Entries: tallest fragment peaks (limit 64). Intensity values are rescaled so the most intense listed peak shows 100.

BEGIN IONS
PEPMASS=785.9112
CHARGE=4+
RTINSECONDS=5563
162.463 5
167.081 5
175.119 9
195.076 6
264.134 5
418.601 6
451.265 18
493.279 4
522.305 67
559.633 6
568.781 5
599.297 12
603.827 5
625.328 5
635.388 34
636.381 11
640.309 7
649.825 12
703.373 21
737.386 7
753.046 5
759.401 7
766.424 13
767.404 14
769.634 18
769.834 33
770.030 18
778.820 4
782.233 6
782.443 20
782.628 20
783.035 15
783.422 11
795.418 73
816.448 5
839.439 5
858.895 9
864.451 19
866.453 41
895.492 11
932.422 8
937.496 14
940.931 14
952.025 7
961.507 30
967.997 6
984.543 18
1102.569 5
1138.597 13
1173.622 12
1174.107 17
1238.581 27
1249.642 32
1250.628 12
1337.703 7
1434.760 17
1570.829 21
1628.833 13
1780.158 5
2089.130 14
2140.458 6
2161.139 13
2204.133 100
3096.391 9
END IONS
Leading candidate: NSKPVHTTILN[Deamidated]PHVHLIGEDAAC[Carbamidomethyl]IAYIR
How sure: moderate, 65%
Next best: N[Deamidated]SKPVHTTILNPHVHLIGEDAAC[Carbamidomethyl]IAYIR [very low, 20%]
Precursor neutral mass: 3139.616 Da
Peaks accounted for, assuming the first:
  175.119 y1
  451.265 y3
  522.305 y4
  559.633 b15^3
  603.827 b11^2
  635.388 y5
  759.401 y20^3
  795.418 y6
  866.453 y7
  895.492 b16^2
  937.496 y8
  952.025 b17^2
  961.507 b9-NH3
  967.997 y17^2
  1102.569 b20^2
  1138.597 y20^2
  1173.622 b22^2
  1238.581 y11
  2089.130 b19
  2204.133 b20

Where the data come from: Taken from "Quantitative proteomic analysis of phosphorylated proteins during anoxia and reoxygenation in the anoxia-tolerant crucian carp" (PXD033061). The biological material was derived from Carassius carassius. Experimental condition: material: brain; extract: phosphopeptides (TiO2 enrichment). Digestion enzyme: trypsin. The instrument in this experiment was Q Exactive.